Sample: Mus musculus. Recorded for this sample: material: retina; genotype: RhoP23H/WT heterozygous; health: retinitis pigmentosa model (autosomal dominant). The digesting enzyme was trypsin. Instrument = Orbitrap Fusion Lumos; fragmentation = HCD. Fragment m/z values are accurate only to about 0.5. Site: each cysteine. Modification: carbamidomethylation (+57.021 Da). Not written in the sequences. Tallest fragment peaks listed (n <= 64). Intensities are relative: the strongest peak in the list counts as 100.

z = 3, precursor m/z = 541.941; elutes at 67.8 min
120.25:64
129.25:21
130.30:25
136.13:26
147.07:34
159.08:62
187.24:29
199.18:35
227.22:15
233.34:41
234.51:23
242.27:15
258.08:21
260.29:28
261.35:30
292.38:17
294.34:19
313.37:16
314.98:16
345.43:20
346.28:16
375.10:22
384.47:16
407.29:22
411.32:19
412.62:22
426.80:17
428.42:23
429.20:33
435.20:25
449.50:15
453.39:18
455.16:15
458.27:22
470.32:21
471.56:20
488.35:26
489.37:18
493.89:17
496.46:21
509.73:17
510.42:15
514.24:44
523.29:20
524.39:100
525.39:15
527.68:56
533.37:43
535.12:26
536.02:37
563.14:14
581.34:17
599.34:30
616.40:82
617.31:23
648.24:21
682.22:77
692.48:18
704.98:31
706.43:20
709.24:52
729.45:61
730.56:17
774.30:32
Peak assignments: 147.07 = y1 | 260.29 = y2 | 375.10 = y3 | 488.35 = y4 | 616.40 = y5 | 729.45 = y6 | 458.27 = y7^2 | 709.24 = b6 | 470.32 = y4-18 | 599.34 = y5-17 | 536.02 = precursor-18^3 | 136.13 = imm Y | 159.08 = imm W | 617.31 = y5 isotope | 730.56 = y6 isotope
Candidate sequences: {"YQDSSQWLQIDLK": 0.99}
Formula: C73H110N18O24
Theoretical neutral mass: 1622.7940 Da
Share of listed intensity explained: 30%
Bond coverage: 7 of 12
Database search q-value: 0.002
From protein: Retinoschisin (Rs1, Q9Z1L4)
Protein positions: 116-128
Organism: Mus musculus